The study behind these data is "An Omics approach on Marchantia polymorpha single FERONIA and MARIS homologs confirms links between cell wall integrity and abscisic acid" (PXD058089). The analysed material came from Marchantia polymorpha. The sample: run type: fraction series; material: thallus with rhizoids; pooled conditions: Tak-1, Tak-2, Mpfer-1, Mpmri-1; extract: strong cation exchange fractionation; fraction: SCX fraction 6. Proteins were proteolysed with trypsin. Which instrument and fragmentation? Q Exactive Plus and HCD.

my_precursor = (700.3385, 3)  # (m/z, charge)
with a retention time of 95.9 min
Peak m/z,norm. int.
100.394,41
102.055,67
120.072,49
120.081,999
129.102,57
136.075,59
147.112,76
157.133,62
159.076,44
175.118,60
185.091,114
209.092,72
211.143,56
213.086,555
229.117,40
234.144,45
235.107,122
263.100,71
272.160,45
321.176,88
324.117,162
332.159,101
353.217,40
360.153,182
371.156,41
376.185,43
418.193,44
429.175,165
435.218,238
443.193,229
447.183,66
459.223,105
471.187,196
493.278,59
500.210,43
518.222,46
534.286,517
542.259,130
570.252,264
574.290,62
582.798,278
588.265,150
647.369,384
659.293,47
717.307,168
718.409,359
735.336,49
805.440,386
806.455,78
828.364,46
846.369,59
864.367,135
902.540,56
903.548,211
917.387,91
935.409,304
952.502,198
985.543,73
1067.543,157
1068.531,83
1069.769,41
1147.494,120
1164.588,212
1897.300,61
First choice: EPDFVEFAPDFSAIVNSSK
Confidence: firm
Theoretical neutral mass: 2097.9895 Da
Precursor mass error: +2.0 ppm
Share of listed intensity explained: 79%
Observed mass: 2097.994 Da
Order not fixed by the main ion series: E1-V5
Peak assignments: 102.06 [a1+] | 120.08 [imm F] | 129.10 [y1-H2O+] | 147.11 [y1+] | 159.08 [internal SA] | 185.09 [internal PD-CO] | 209.09 [b2-H2O+] | 213.09 [internal PD] | 229.12 [internal VE] | 234.14 [y2+] | 235.11 [internal FS] | 263.10 [internal DF] | 272.16 [internal SAI] | 321.18 [y3+] | 324.12 [b3-H2O+] | 360.15 [internal PDF] | 376.19 [internal FVE] | 418.19 [y4-NH3+] | 435.22 [y4+] | 447.18 [internal PDFS] | 459.22 [internal PDFV] | 471.19 [b4-H2O+] | 518.22 [internal PDFSA] | 534.29 [y5+] | 570.25 [b5-H2O+] | 574.29 [y11-NH3++] | 582.80 [y11++] | 588.27 [b5+] | 647.37 [y6+] | 717.31 [b6+] | 718.41 [y7+] | 735.34 [internal PDFVEF] | 805.44 [y8+] | 846.37 [b7-H2O+] | 864.37 [b7+] | 935.41 [b8+] | 952.50 [y9+] | 1067.54 [y10+] | 1147.49 [b10+] | 1164.59 [y11+]